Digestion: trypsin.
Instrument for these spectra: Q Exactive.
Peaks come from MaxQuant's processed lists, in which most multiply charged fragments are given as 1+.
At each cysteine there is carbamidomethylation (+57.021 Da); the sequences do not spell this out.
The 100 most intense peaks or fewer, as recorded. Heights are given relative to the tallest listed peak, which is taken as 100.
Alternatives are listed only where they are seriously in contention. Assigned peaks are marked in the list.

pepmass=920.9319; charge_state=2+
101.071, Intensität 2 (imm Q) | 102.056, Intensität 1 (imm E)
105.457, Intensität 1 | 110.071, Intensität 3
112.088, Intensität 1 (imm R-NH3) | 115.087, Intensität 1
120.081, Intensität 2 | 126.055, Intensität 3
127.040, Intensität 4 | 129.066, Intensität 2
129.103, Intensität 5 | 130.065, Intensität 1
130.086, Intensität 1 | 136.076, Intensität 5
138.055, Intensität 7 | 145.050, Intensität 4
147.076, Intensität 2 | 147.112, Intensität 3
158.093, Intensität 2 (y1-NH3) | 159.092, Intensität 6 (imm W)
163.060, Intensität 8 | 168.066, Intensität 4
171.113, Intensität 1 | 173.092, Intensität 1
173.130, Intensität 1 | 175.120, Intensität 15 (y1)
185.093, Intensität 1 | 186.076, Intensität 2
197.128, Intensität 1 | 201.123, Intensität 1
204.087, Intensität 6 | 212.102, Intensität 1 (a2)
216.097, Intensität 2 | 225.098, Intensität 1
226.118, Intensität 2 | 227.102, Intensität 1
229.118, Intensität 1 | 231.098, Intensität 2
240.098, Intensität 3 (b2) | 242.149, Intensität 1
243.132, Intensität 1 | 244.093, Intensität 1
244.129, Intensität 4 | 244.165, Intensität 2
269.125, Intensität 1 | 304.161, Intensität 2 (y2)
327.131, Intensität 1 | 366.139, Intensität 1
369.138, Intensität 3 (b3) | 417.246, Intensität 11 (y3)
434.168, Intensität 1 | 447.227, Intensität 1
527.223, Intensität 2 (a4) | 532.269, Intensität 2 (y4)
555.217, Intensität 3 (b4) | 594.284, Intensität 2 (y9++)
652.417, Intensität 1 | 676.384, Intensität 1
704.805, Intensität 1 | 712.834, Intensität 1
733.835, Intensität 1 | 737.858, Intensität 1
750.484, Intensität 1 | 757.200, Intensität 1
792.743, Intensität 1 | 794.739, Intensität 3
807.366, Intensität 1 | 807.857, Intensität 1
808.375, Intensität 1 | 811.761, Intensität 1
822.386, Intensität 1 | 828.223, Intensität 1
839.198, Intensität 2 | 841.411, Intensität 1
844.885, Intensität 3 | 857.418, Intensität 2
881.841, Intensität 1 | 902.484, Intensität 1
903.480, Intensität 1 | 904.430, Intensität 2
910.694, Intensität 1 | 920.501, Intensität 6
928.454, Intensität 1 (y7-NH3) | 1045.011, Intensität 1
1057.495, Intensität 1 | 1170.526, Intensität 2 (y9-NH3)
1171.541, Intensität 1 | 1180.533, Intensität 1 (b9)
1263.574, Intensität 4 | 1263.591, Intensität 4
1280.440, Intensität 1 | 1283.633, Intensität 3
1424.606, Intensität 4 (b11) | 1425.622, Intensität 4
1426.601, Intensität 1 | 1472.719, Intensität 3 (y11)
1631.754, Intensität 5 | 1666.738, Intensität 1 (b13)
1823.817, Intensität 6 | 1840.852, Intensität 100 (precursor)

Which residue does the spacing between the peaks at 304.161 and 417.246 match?
Taking the difference yields 113.085, in agreement with leucine or isoleucine (L/I), residue mass 113.084.

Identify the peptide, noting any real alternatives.
  [-17.0265]-QQEWVNQQREDIER, very strong

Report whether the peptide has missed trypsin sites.
Cleavage was missed after R9, for a total of 1.